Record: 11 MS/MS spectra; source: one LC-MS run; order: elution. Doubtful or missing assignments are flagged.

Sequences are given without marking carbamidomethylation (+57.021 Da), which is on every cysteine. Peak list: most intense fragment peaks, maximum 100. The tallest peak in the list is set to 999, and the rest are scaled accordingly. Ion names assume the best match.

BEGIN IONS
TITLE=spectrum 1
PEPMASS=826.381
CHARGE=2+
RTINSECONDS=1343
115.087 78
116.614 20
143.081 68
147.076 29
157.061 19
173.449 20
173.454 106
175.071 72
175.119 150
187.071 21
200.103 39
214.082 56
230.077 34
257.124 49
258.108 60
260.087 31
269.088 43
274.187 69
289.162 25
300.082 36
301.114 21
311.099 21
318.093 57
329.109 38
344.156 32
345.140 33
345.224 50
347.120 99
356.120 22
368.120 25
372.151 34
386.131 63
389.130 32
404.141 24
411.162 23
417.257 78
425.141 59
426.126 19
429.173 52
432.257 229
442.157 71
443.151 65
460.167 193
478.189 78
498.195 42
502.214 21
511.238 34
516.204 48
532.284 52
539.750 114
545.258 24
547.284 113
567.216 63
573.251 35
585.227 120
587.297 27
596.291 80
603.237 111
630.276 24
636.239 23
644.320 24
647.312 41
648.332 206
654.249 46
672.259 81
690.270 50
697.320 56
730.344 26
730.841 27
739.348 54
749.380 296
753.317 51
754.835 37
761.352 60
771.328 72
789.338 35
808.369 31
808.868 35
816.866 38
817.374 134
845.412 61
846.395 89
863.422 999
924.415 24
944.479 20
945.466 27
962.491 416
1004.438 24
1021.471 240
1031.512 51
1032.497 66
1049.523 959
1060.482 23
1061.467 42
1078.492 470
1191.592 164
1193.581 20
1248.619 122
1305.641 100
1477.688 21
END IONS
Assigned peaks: {"y1": 175.119, "y2": 289.162, "y3": 417.257, "y4": 532.284, "y5": 647.312, "y6": 761.352, "y7": 924.415, "y8": 1021.471, "y8(2+)": 511.238, "y9": 1078.492, "y9(2+)": 539.750, "y10(2+)": 596.291, "y12(2+)": 697.320, "y13(2+)": 754.835, "b2": 143.081, "b3": 258.108, "b4": 345.140, "b5": 460.167, "b6": 573.251, "b7": 630.276, "b10": 1004.438, "y9-H2O": 1060.482, "y9-NH3": 1061.467, "b5-H2O": 442.157, "a2": 115.087, "a6": 545.258, "precursor-H2O(2+)": 816.866, "DSD-H2O internal": 300.082, "DSD internal": 318.093, "ADSD internal": 389.130, "precursor-H2O(2+) M+1": 817.374}
Putative IDs: {"AADSDIGPYNDDKNR at M+1": "90%"}

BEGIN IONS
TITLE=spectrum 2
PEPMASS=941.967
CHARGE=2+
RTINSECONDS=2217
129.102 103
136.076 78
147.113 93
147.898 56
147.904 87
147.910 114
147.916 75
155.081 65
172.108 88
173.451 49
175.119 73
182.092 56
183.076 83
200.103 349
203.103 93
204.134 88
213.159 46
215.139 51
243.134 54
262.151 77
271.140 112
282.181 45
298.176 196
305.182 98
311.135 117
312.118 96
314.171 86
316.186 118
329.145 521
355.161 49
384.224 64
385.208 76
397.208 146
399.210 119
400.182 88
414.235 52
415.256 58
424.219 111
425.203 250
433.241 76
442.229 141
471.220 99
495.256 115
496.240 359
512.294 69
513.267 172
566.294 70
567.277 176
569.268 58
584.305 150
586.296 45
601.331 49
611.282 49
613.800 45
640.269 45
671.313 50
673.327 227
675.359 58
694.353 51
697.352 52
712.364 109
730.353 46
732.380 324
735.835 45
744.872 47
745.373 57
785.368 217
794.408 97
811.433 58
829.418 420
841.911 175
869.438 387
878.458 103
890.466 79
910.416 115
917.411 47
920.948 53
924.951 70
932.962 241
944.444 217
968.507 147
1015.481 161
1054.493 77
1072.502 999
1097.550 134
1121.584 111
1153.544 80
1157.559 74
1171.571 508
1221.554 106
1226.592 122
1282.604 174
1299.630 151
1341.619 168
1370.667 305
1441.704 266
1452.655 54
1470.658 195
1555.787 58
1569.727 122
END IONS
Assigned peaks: {"y1": 147.113, "y2": 204.134, "y3": 305.182, "y5": 433.241, "y6": 586.296, "y7": 673.327, "y9": 829.418, "y10": 944.444, "y11": 1015.481, "y12": 1072.502, "y13": 1171.571, "y14": 1299.630, "y15": 1370.667, "y16": 1441.704, "b2": 200.103, "b3": 329.145, "b4": 442.229, "b5": 513.267, "b6": 584.305, "b7": 712.364, "b8": 811.433, "y1-H2O": 129.102, "y6-NH3": 569.268, "y12-H2O": 1054.493, "y14-NH3": 1282.604, "b2-H2O": 182.092, "b2-NH3": 183.076, "b3-H2O": 311.135, "b3-NH3": 312.118, "b4-H2O": 424.219, "b4-NH3": 425.203, "b5-H2O": 495.256, "b5-NH3": 496.240, "b6-H2O": 566.294, "b6-NH3": 567.277, "b7-H2O": 694.353, "b8-NH3": 794.408, "a2": 172.108, "a4": 414.235, "precursor-H2O(2+)": 932.962, "EI-CO internal": 215.139, "EI internal": 243.134, "AAQ internal": 271.140, "AEI internal": 314.171, "IAAQ internal": 384.224, "AEIA internal": 385.208}
Putative IDs: {"QAEIAAQVGADGVSH[+15.9949]GATGK": "75%"}

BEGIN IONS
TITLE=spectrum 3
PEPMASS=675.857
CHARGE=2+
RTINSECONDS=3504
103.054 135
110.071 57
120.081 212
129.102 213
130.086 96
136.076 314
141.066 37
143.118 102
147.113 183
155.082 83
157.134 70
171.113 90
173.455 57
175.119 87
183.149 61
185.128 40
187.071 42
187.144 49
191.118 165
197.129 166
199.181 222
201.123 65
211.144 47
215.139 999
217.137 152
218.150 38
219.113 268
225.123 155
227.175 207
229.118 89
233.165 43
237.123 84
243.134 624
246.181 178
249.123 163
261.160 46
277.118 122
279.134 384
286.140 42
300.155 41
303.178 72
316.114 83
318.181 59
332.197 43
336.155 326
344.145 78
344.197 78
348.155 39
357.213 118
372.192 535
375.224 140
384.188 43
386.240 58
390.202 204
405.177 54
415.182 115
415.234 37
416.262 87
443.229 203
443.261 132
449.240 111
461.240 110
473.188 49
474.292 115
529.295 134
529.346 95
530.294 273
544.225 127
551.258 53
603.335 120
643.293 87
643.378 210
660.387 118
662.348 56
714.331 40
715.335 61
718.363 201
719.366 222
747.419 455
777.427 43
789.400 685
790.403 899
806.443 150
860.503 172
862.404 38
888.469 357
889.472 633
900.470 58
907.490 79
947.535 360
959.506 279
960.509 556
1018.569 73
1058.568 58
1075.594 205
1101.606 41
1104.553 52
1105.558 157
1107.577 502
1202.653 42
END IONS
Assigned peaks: {"y1": 147.113, "y2": 246.181, "y3": 375.224, "y4": 474.292, "y5": 603.335, "y6": 718.363, "y7": 789.400, "y8": 888.469, "y9": 959.506, "b2": 243.134, "b3": 390.202, "b4": 461.240, "y1-H2O": 129.102, "y1-NH3": 130.086, "y3-H2O": 357.213, "b2-H2O": 225.123, "b3-H2O": 372.192, "b4-H2O": 443.229, "a2": 215.139, "VAD internal": 286.140, "ADE internal": 316.114, "FAV internal": 318.181, "LFA internal": 332.197, "DEV internal": 344.145, "VADE internal": 415.182, "DEVE internal": 473.188, "Imm-F": 120.081, "y6 M+1": 719.366, "y7 M+1": 790.403, "y8 M+1": 889.472, "y9 M+1": 960.509}
Putative IDs: {"ELFAVADEVEVK at M+2": "99%"}

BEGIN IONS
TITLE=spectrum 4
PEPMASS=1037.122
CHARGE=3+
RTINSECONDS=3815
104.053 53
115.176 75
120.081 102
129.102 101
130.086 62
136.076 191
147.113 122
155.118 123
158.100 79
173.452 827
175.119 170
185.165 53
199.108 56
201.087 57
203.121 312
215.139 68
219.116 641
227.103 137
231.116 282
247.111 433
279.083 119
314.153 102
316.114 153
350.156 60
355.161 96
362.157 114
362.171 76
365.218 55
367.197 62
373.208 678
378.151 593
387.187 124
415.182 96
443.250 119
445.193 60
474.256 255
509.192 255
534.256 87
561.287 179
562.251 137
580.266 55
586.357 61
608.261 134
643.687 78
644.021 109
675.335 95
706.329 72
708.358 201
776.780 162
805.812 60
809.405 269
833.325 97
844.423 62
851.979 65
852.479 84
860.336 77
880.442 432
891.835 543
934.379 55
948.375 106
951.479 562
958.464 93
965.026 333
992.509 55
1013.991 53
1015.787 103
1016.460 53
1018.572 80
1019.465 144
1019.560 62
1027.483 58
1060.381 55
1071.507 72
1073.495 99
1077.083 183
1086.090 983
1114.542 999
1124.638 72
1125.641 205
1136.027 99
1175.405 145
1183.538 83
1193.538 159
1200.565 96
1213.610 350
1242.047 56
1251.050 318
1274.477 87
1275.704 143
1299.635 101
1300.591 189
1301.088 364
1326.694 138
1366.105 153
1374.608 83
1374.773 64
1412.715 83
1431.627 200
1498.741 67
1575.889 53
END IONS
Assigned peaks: {"y1": 147.113, "y3": 373.208, "y4": 474.256, "y5": 561.287, "y6": 708.358, "y7": 809.405, "y8": 880.442, "y9": 951.479, "y10": 1114.542, "y11": 1213.610, "y12": 1326.694, "y14": 1498.741, "y18(2+)": 1013.991, "y19(2+)": 1071.507, "y20(2+)": 1136.027, "y21(2+)": 1193.538, "y22(2+)": 1251.050, "y23(2+)": 1300.591, "y24(2+)": 1366.105, "y25(2+)": 1431.627, "b2": 247.111, "b3": 378.151, "b4": 509.192, "b5": 608.261, "b13(2+)": 805.812, "b15(2+)": 891.835, "b16(2+)": 948.375, "y1-H2O": 129.102, "y1-NH3": 130.086, "y22-H2O(2+)": 1242.047, "b3-CH4SO": 314.153, "b4-CH4SO": 445.193, "a2": 219.116, "a3": 350.156, "a5": 580.266, "TP internal": 199.108, "VM-CO internal": 203.121, "PE internal": 227.103, "VM internal": 231.116, "VMM internal": 362.157, "EGDL internal": 415.182, "Imm-M": 104.053, "Imm-F": 120.081, "Imm-Y": 136.076, "y23(2+) M+1": 1301.088}
Putative IDs: {"M[+15.9949]VMMVDDEDRENEGDLVYAATFSTPEK at M+1": "85%", "MVM[+15.9949]MVDDEDRENEGDLVYAATFSTPEK at M+1": "10%"}
The doubt is over which residue is modified.

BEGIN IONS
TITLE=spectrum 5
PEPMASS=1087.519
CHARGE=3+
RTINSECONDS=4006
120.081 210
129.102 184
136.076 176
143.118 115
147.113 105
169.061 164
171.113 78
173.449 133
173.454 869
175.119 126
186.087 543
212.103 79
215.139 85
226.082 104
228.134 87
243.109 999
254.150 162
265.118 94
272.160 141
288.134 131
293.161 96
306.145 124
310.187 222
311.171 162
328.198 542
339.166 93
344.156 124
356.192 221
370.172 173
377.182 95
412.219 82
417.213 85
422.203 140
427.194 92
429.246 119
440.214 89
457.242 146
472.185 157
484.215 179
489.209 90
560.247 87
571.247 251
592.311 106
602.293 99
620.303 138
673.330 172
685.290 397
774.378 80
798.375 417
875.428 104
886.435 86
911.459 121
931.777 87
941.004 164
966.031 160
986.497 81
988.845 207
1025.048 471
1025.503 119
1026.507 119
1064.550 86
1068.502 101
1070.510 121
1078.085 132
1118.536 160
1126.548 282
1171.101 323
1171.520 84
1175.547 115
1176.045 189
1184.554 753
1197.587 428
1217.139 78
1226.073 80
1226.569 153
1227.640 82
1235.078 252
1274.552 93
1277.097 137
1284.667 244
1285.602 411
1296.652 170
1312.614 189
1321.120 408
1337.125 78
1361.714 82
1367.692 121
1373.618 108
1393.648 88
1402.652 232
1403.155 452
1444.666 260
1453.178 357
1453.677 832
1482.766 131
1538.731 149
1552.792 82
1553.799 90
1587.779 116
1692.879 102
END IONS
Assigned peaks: {"y3": 370.172, "y4": 427.194, "y5": 484.215, "y6": 571.247, "y7": 685.290, "y8": 798.375, "y9": 911.459, "y10": 1025.503, "y11": 1126.548, "y12": 1197.587, "y13": 1296.652, "y14": 1367.692, "y16": 1587.779, "y22(2+)": 1070.510, "y24(2+)": 1184.554, "y25(2+)": 1235.078, "y26(2+)": 1285.602, "y27(2+)": 1321.120, "y28(2+)": 1402.652, "y29(2+)": 1453.178, "y32(3+)": 1068.502, "b2": 186.087, "b3": 243.109, "b4": 356.192, "b5": 457.242, "b6": 620.303, "b24(2+)": 1175.547, "y24-NH3(2+)": 1176.045, "y25-H2O(2+)": 1226.073, "y25-NH3(2+)": 1226.569, "y26-NH3(2+)": 1277.097, "y27-NH3(2+)": 1312.614, "y28-H2O(2+)": 1393.648, "y29-NH3(2+)": 1444.666, "b2-NH3": 169.061, "b3-NH3": 226.082, "b4-NH3": 339.166, "b5-NH3": 440.214, "b6-H2O": 602.293, "b7-H2O": 673.330, "b8-H2O": 774.378, "b9-H2O": 875.428, "b27-NH3(2+)": 1337.125, "a4": 328.198, "a5": 429.246, "a6": 592.311, "GI-CO internal": 143.118, "GI internal": 171.113, "IT internal": 215.139, "NI internal": 228.134, "GIT-H2O internal": 254.150, "TY internal": 265.118, "GIT internal": 272.160, "PMGAD internal": 472.185, "Imm-Y": 136.076, "y10 M+1": 1026.507, "y28(2+) M+1": 1403.155, "y29(2+) M+1": 1453.677}
Putative IDs: {"GQGITYATTPMGADHTAGYAVATNILNSGGHVD": "99%"}

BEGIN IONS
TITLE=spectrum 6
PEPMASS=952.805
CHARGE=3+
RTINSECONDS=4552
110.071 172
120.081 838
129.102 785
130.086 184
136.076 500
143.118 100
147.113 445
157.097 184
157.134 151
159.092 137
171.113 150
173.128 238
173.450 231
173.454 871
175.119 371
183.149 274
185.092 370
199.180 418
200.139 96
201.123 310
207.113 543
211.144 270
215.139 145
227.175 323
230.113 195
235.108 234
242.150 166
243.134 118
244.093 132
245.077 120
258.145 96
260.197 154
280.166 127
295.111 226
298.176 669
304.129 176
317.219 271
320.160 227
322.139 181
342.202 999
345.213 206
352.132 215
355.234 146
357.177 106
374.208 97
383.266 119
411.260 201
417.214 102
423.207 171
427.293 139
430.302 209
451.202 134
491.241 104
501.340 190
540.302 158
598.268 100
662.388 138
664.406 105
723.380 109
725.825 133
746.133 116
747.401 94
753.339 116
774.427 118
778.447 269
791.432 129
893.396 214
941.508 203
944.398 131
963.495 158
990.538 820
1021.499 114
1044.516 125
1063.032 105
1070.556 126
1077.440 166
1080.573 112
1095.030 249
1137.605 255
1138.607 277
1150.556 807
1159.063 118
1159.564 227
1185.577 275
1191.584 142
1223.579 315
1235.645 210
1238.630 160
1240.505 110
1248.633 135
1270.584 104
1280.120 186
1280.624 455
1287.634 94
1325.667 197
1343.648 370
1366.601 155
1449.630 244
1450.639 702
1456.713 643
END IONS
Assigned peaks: {"y1": 175.119, "y6": 723.380, "y9": 990.538, "y10": 1137.605, "y18(2+)": 1021.499, "y19(2+)": 1095.030, "y20(2+)": 1159.063, "y21(2+)": 1223.579, "y22(2+)": 1280.120, "b2": 185.092, "b3": 298.176, "b4": 411.260, "b5": 540.302, "b3-H2O": 280.166, "a2": 157.097, "a4": 383.266, "GLS internal": 258.145, "Imm-F": 120.081, "y10 M+1": 1138.607, "y20(2+) M+1": 1159.564, "y22(2+) M+1": 1280.624}
Putative IDs: {"SPILEQFDN[+0.9840]EAM[+15.9949]AQKFPGLSFNVTR": "60%", "SPILEQFDNEAM[+15.9949]AQ[+0.9840]KFPGLSFNVTR": "15%"}
The doubt is over which residue is modified.

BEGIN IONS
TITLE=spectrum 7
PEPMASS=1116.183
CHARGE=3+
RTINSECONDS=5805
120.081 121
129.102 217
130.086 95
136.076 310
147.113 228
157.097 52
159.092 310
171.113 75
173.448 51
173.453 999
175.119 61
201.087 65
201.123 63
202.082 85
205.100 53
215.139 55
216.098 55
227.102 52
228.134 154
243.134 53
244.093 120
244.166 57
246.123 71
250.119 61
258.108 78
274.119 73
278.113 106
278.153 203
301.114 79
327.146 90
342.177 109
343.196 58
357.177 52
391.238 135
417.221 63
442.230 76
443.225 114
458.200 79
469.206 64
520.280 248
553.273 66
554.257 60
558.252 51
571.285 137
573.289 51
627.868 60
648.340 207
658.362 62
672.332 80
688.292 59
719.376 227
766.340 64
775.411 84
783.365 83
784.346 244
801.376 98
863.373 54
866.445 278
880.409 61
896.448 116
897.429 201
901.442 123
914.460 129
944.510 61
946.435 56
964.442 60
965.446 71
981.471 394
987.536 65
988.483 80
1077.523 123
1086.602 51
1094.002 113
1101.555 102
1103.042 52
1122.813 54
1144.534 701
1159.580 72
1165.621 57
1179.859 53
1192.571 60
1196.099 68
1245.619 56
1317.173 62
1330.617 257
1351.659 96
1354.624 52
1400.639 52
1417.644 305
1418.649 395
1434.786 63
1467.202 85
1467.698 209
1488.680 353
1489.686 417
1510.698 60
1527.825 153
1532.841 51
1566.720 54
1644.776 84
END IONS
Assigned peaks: {"y1": 147.113, "y2": 278.153, "y3": 391.238, "y4": 520.280, "y5": 648.340, "y6": 719.376, "y7": 866.445, "y8": 981.471, "y9": 1144.534, "b2": 228.134, "b3": 342.177, "b4": 443.225, "b5": 571.285, "b6": 672.332, "b7": 801.376, "b8": 914.460, "b9": 1077.523, "b11": 1354.624, "y1-H2O": 129.102, "y1-NH3": 130.086, "y8-NH3": 964.442, "b5-H2O": 553.273, "b5-NH3": 554.257, "b7-H2O": 783.365, "b7-NH3": 784.346, "b8-H2O": 896.448, "b8-NH3": 897.429, "GV internal": 157.097, "VA internal": 171.113, "SN internal": 202.082, "EI-CO internal": 215.139, "NT internal": 216.098, "EI internal": 243.134, "NE internal": 244.093, "YN-CO internal": 250.119, "QE internal": 258.108, "YN internal": 278.113, "NEG internal": 301.114, "EGVA internal": 357.177, "AQEI internal": 442.230, "NNTQ internal": 458.200, "Imm-F": 120.081, "Imm-Y": 136.076, "Imm-W": 159.092, "y8-NH3 M+1": 965.446}
Putative IDs: {"INNTQTEIYNYSNEGVASW[+15.9949]YDFAQEIMK at M+2": "90%"}

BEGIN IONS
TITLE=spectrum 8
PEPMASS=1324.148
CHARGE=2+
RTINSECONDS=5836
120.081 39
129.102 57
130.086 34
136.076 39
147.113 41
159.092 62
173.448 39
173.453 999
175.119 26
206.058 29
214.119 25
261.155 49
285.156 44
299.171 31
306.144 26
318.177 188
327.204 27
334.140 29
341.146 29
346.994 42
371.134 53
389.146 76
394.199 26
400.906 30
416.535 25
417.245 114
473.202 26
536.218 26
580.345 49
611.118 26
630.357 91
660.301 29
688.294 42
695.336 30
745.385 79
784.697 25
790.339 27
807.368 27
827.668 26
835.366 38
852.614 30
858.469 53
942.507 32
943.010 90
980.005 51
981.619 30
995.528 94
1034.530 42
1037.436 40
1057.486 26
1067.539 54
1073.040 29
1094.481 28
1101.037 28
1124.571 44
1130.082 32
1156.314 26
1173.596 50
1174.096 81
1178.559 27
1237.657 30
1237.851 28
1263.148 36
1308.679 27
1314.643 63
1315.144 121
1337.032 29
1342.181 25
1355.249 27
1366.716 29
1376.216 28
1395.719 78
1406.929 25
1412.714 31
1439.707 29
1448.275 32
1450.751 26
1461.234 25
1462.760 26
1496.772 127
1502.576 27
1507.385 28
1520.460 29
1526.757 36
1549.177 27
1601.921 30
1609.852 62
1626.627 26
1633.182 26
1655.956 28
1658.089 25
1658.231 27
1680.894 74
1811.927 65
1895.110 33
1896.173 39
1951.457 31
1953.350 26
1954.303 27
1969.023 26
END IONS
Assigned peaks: {"y1": 147.113, "y2": 261.155, "y3": 318.177, "y4": 417.245, "y6": 630.357, "y7": 745.385, "y8": 858.469, "y9": 995.528, "y10": 1124.571, "y11": 1237.657, "y13": 1395.719, "y14": 1496.772, "y15": 1609.852, "y16": 1680.894, "y17": 1811.927, "y18(2+)": 980.005, "y20(2+)": 1073.040, "b3": 389.146, "b6": 688.294, "b7": 835.366, "b9": 1037.436, "y1-H2O": 129.102, "y1-NH3": 130.086, "b3-H2O": 371.134, "b19-NH3(2+)": 1057.486, "a6": 660.301, "a7": 807.368, "precursor-H2O(2+)": 1314.643, "precursor-NH3(2+)": 1315.144, "GEF internal": 334.140, "Imm-F": 120.081, "Imm-W": 159.092}
Putative IDs: {"WDSLGEFMALTASLEHLDNVVGNK at M+1": "99%"}

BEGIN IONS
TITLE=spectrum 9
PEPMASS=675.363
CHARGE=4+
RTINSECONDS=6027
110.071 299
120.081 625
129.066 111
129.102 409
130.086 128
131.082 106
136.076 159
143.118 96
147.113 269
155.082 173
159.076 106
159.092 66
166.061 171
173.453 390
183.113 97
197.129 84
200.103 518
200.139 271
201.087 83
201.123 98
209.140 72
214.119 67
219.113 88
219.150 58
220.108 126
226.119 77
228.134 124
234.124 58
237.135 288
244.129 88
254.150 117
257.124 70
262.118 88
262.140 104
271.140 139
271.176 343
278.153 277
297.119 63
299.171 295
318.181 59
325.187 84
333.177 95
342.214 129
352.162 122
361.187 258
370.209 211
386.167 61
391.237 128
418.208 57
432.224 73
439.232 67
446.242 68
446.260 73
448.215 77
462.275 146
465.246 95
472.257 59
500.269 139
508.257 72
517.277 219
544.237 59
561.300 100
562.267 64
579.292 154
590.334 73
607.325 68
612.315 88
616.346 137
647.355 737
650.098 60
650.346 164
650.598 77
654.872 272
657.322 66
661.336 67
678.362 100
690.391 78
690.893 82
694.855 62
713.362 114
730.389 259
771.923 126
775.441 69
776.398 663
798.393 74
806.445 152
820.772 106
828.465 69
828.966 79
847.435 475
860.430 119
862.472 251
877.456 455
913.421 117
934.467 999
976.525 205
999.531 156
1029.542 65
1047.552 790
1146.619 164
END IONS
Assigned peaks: {"y1": 147.113, "y2": 262.140, "y3": 333.177, "y4": 446.260, "y7": 775.441, "y8": 862.472, "y9": 999.531, "y9(2+)": 500.269, "y12(2+)": 654.872, "y13(2+)": 690.391, "y14(2+)": 771.923, "y15(2+)": 828.465, "y21(3+)": 820.772, "y22(4+)": 650.098, "b2": 237.135, "b3": 352.162, "b4": 465.246, "b5": 612.315, "b6": 798.393, "b7": 913.421, "b11(2+)": 694.855, "y1-H2O": 129.102, "y1-NH3": 130.086, "y2-H2O": 244.129, "a2": 209.140, "DLFW internal": 562.267, "Imm-H": 110.071, "Imm-F": 120.081, "Imm-Y": 136.076, "Imm-W": 159.092, "y22(4+) M+1": 650.346, "y22(4+) M+2": 650.598, "y13(2+) M+1": 690.893, "y15(2+) M+1": 828.966}
Putative IDs: {"VHDLFWDKLYAPVIHSVMVIADK at M+2": "99%"}

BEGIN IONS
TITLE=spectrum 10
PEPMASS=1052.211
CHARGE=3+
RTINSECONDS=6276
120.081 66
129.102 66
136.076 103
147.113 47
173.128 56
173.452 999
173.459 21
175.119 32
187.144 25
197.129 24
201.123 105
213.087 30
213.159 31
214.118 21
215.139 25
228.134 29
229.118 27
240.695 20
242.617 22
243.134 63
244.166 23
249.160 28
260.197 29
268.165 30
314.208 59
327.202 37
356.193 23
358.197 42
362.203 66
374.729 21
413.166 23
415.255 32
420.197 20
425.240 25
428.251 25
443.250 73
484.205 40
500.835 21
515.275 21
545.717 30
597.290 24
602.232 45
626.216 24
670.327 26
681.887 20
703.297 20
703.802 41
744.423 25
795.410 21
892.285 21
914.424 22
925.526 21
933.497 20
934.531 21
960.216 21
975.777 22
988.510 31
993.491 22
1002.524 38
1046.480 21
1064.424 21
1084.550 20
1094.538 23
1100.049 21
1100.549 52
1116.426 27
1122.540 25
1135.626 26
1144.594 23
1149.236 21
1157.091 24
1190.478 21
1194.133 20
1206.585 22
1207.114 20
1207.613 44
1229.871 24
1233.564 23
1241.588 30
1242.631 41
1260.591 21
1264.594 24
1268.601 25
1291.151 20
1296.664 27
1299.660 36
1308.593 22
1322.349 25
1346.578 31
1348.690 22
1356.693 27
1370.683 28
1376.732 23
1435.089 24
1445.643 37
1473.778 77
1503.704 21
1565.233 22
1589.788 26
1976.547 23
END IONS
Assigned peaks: {"y1": 147.113, "y3": 362.203, "y6": 670.327, "y12": 1346.578, "y13": 1445.643, "y18(2+)": 993.491, "y20(2+)": 1100.049, "y22(2+)": 1207.114, "y23(2+)": 1242.631, "y24(2+)": 1299.660, "b2": 201.123, "b3": 314.208, "b4": 443.250, "y1-H2O": 129.102, "b4-H2O": 425.240, "a2": 173.128, "a4": 415.255, "y20(2+) M+1": 1100.549, "y22(2+) M+1": 1207.613}
Putative IDs: {"SLIEINATINVIVQSIVNSSEQMGHNSQK at M+1": "75%", "SLIEIN[+0.9840]ATINVIVQSIVNSSEQMGHNSQK": "10%"}
The extra dalton could be deamidation or an isotope peak.

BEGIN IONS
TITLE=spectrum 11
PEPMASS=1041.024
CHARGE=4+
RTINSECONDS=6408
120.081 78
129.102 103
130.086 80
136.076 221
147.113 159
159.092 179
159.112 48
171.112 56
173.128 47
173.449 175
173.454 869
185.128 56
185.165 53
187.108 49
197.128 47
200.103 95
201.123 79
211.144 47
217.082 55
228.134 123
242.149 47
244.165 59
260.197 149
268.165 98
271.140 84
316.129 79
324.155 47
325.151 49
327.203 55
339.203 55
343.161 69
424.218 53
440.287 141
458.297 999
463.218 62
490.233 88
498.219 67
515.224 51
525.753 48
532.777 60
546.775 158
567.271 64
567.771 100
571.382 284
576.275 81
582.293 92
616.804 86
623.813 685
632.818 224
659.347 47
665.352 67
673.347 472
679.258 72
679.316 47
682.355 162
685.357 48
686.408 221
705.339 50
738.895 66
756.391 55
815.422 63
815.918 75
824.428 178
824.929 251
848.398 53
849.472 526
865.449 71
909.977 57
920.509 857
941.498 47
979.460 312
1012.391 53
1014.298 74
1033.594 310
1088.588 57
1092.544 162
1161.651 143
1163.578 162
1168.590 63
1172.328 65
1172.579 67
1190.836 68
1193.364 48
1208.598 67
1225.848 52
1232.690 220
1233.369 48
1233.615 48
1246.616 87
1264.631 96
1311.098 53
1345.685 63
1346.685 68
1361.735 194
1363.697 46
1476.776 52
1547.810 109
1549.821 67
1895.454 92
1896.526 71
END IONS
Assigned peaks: {"y1": 147.113, "y2": 260.197, "y4": 458.297, "y5": 571.382, "y6": 686.408, "y7": 849.472, "y8": 920.509, "y9": 1033.594, "y10": 1161.651, "y11": 1232.690, "y12": 1361.735, "y13": 1547.810, "b2": 228.134, "b6": 679.316, "b10": 979.460, "b10(2+)": 490.233, "b11": 1092.544, "b11(2+)": 546.775, "b12": 1163.578, "b12(2+)": 582.293, "b13": 1264.631, "b13(2+)": 632.818, "b14": 1363.697, "b14(2+)": 682.355, "b15": 1476.776, "b15(2+)": 738.895, "b19(2+)": 909.977, "y1-H2O": 129.102, "y1-NH3": 130.086, "y4-H2O": 440.287, "b13-H2O": 1246.616, "b13-H2O(2+)": 623.813, "b14-H2O": 1345.685, "b14-H2O(2+)": 673.347, "b17-H2O(2+)": 815.918, "b18-H2O(2+)": 865.449, "VA internal": 171.112, "TV-CO internal": 173.128, "AL internal": 185.128, "AQ internal": 200.103, "TV internal": 201.123, "LP internal": 211.144, "DT internal": 217.082, "QI internal": 242.149, "WE internal": 316.129, "GVAV internal": 327.203, "N[+0.9840]GVA internal": 343.161, "IAYD internal": 463.218, "WEAQ internal": 515.224, "Imm-Y": 136.076, "Imm-W": 159.092, "b14-H2O M+1": 1346.685}
Putative IDs: {"INQDAHTAGALATVLN[+0.9840]GVAVDTESTYWEAQIAYDLPTIK": "60%", "INQDAHTAGALATVLNGVAVDTESTYWEAQIAYDLPTIK at M+1": "5%"}
The extra dalton could be deamidation or an isotope peak.

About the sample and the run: Organisms in this study: Sulfurospirillum multivorans and Sulfurospirillum cavolei NBRC 109482. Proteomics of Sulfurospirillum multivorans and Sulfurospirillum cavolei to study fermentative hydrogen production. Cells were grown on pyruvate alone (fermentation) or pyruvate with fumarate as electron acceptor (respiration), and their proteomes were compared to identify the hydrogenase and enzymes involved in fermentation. The sample: material: cells; extract: crude extract, short SDS gel cleanup. Digestion: trypsin. Fragment spectra were generated by HCD and measured on Orbitrap Fusion.